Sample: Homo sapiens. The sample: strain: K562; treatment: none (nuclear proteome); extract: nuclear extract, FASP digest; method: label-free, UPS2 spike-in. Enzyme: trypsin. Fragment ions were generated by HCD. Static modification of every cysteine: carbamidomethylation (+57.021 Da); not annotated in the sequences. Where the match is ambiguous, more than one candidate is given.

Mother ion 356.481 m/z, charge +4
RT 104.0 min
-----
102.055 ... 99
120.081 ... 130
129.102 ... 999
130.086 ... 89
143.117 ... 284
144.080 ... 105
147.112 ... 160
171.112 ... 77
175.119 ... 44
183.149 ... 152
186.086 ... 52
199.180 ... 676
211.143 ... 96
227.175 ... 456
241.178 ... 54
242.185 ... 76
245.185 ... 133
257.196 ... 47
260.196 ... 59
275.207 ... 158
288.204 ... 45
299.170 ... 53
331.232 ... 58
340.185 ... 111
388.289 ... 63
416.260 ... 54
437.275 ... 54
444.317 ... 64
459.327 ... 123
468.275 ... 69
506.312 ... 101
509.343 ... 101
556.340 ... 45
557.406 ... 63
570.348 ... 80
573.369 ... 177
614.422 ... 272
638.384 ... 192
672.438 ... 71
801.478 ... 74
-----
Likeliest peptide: LGLKPLEVNAIKK
Match probability: 0.99
Not ruled out: n/a
Mods: none
Formula: C66H119N17O17
Share of listed intensity explained: 50%
Bond coverage: 11 of 12
Protein match: U4/U6.U5 tri-snRNP-associated protein 1 (SART1, O43290)
Residues: 130-142
Species: Homo sapiens
Stretches of unproven order: L3-K4
Marked peaks: 147.112 is y1, 275.207 is y2, 388.289 is y3, 459.327 is y4, 573.369 is y5, 672.438 is y6, 801.478 is y7, 506.312 is y9(2+), 437.275 is y12(3+), 171.112 is b2, 509.343 is b5, 129.102 is y1-H2O, 130.086 is y1-NH3, 257.196 is y2-H2O, 556.340 is y5-NH3, 143.117 is a2, 299.170 is int(NAI), 340.185 is int(PLE), 102.055 is Imm-E